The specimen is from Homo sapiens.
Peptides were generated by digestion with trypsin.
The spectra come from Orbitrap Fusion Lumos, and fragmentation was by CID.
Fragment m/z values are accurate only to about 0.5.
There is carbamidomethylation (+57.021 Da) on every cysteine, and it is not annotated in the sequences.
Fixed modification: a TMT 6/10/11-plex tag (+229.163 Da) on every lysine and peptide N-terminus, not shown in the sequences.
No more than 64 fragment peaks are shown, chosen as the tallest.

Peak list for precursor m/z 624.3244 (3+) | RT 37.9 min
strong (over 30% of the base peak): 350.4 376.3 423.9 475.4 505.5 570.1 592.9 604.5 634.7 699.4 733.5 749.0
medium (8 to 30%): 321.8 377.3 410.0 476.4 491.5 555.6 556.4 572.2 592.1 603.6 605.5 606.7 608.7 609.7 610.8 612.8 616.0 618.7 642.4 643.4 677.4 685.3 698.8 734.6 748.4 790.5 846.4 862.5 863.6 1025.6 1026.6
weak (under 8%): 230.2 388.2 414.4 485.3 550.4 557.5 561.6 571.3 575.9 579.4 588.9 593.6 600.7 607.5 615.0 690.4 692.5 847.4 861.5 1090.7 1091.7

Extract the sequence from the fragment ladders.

The precursor's neutral mass is 1869.951 Da, given m/z 624.3244 and charge 3+.

Reading the y ions from the C-terminus, with water plus a proton (19.018) as the start:
y1 376.3: +357.3 = K(+229.16)
y2 475.4: +99.1 = V
y3 604.5: +129.1 = E
y4 733.5: +129.0 = E
y5 862.5: +129.0 = E
y6 1025.6: +163.1 = Y
Last y -> MH+ (whole peptide): 845.4 = unidentified residues

We read the b series from the N-terminus, starting from a proton (1.007):
b(n) 642.4: +641.4 = unidentified residues
b(n) 699.4: +57.0 = G
b(n) 846.4: +147.0 = F

Combined: [641.4 Da]GFYEEEVK. These steps give only the mass of each gap.

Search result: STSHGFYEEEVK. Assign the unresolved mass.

- [+229.1629]-STSH: calculated 641.334, observed 641.4
The peptide's calculated mass is 1869.951 Da.

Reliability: 0.99
Interpreted peaks: 376.3 y(1)+, 475.4 y(2)+, 604.5 y(3)+, 733.5 y(4)+, 862.5 y(5)+, 1025.6 y(6)+, 485.3 y(10)+++, 642.4 b(4)+, 321.8 b(4)++, 699.4 b(5)+, 350.4 b(5)++, 846.4 b(6)+, 423.9 b(6)++, 505.5 b(7)++, 570.1 b(8)++, 634.7 b(9)++, 698.8 b(10)++, 748.4 b(11)++, 618.7 prec-H2O+++, 377.3 y(1)+ iso1, 476.4 y(2)+ iso1, 605.5 y(3)+ iso1, 847.4 b(6)+ iso1